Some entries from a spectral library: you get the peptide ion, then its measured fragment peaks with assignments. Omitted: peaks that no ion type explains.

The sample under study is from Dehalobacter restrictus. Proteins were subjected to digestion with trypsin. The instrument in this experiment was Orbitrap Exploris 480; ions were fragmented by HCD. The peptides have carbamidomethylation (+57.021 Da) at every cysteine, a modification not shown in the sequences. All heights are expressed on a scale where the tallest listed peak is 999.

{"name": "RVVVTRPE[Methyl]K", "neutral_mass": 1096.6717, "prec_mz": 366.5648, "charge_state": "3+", "mass": [743.439,644.372,627.346,626.361,476.290,454.313,426.318,404.763,387.223,356.231,355.245,327.250,256.177,228.183,147.113,130.086,129.102,120.081,112.087], "intensity": [184,434,193,135,484,197,115,136,180,295,975,321,503,180,546,625,999,229,179], "ion": ["y6","y5","y5-NH3","y5-H2O","b8++","b4","a4","b7++","y3","b6++","b3","a3","b2","a2","y1","y1-NH3","y1-H2O","b2-NH3++","imm R-NH3"]}
Conf.: probable